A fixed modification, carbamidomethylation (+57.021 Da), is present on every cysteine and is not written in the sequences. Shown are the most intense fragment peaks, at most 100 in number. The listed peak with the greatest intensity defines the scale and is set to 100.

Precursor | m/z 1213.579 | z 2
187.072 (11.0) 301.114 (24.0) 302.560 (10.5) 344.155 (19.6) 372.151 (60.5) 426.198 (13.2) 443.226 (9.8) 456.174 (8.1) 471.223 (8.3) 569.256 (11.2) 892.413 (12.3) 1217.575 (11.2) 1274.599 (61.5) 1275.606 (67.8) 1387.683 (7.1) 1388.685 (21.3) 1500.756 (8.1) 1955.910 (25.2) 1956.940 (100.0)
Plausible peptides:
* GENAVPNEDLIGPIDSSDEWIR	highly likely, 90%
Formula: C104H160N28O39
Intensity explained: 70%
Cleavages seen: 9 of 21
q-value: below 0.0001
Measured neutral mass: 2425.143 Da
Residues the ladder does not order: G1-E2, P6-D9, P13-D15, S16-R22
Explained peaks: 1275.61 y11+ 13C, 1274.60 y11+, 372.15 b4+, 1955.91 y17+, 301.11 b3+, 344.16 a4+, 892.41 y7+, 1217.58 y10+, 569.26 int. PNEDL, 187.07 b2+, 443.23 a5+, 471.22 b5+, 456.17 int. PNED, 1500.76 y13+, 1387.68 y12+

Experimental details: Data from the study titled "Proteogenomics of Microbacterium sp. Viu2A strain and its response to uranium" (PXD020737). The sample was taken from Microbacterium sp. Sample conditions: strain: Viu2A. Enzyme: trypsin. Instrument of acquisition: Q Exactive HF.